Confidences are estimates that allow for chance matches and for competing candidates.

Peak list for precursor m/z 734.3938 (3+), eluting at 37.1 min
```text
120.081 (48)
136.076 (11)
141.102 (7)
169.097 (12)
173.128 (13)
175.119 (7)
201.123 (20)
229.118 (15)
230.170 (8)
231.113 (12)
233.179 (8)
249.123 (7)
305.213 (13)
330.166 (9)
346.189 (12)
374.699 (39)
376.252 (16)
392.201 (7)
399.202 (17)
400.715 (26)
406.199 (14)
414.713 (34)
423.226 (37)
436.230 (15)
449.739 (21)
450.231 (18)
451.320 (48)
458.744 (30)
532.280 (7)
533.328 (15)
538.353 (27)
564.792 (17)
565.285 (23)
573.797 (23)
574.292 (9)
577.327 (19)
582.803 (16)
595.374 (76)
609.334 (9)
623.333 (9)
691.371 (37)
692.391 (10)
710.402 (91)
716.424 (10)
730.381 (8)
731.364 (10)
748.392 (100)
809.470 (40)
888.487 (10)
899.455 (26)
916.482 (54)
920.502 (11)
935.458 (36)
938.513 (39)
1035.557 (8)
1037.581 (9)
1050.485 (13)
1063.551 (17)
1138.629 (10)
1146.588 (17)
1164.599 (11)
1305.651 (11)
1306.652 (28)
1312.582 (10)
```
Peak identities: 120.081 = imm. F, 141.102 = PA-CO internal, 169.097 = PA internal, 173.128 = TV-CO internal, 201.123 = TV internal, 229.118 = VE internal, 231.113 = FT-H2O internal, 249.123 = FT internal, 305.213 = cleaved tag, 330.166 = TVE internal, 376.252 = b_1, 451.320 = y_1, 538.353 = y_2, 577.327 = b_3, 595.374 = y_3, 691.371 = b_4, 692.391 = y_4-H2O, 710.402 = y_4, 730.381 = b_5-H2O, 731.364 = b_5-NH3, 748.392 = b_5, 809.470 = y_5, 888.487 = a_7, 899.455 = b_7-NH3, 916.482 = b_7, 920.502 = y_6-H2O, 938.513 = y_6, 1035.557 = a_8, 1037.581 = y_7, 1063.551 = b_8, 1138.629 = y_8, 1146.588 = b_9-H2O, 1164.599 = b_9
Hits:
  (+304.21)-ASNNGPAFTVEVDGSK(+304.21), probability 99%
Modified residues: a TMTpro tag on the N-terminus and a TMTpro tag on K16
Molecular formula: C83[13C]14H155N21[15N]4O32
Intensity explained: 61%
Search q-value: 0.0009
Protein match: Propionyl-CoA carboxylase alpha chain, mitochondrial (Pcca, Q91ZA3)
Position in protein: 570-585
Protein's organism: Mus musculus
Termini: one end was not made by the enzyme
Order taken from the database: S2-N3, P6-A7

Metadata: Organism(s): Mus musculus. Conditions of this sample: extract: streptavidin-enriched biotinylated proteins; fraction: fraction 4. Cleavage enzyme: trypsin. MS2 fragmentation method: HCD.